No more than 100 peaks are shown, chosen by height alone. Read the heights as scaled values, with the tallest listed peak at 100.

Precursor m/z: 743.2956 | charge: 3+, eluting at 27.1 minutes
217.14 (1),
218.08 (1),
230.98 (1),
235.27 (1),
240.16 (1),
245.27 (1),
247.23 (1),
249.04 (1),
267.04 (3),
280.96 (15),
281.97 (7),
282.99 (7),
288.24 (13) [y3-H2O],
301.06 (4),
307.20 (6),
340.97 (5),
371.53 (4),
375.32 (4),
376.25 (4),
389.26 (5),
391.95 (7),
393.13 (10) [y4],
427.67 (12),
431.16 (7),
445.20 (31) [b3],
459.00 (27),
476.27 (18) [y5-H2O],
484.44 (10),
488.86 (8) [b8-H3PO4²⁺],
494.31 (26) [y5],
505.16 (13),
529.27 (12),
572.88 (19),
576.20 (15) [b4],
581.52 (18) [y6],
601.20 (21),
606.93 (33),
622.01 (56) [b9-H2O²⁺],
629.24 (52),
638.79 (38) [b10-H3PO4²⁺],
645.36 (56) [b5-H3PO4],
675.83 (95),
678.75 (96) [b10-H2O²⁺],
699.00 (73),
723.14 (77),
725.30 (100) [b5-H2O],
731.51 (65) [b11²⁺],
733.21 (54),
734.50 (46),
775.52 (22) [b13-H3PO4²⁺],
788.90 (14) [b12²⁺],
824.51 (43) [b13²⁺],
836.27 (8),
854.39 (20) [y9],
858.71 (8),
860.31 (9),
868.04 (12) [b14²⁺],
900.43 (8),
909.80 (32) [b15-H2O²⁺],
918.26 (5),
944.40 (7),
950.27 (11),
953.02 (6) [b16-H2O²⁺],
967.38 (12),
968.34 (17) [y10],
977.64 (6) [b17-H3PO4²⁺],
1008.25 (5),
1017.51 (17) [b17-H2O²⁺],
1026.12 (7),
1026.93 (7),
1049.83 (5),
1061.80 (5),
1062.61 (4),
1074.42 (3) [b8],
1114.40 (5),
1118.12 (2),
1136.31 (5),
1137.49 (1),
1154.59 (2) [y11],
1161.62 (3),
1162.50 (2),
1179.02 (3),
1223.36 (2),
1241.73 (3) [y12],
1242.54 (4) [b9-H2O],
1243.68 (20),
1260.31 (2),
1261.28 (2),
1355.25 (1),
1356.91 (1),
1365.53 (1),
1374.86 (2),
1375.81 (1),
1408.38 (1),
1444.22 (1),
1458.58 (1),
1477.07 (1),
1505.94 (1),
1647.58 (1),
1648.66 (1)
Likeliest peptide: [TMT6plex]-SGAMS[Phospho]PM[Oxidation]SWNSDASTSEAS (prob. 98%)
Mods: a TMT 6/10/11-plex tag on the N-terminus, phosphorylation on S5 and oxidation on M7
Chemical formula: C83[13C]4H136N22[15N]O39PS2
Mass error: +0.0 ppm
Explained intensity: 49%
Bond coverage: 11 of 18
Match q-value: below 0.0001
Protein: FAS-associated death domain protein (FADD, Q13158)
Residues: 190-208
Order not shown by the fragments: S1-A3, S5-M7, S16-S19

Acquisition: This one is from Homo sapiens. Sample conditions: strain: ALL-5 primary acute lymphoblastic leukemia cells; material: cells (G1 phase, elutriated); health: acute lymphoblastic leukemia; medium: Iscove's Modified Dulbecco's Medium with supplements; extract: phosphopeptide enriched (TiO2 and Fe-NTA). Protease: trypsin. Data were collected on Orbitrap Fusion Lumos. Fragment m/z values are accurate only to about 0.5.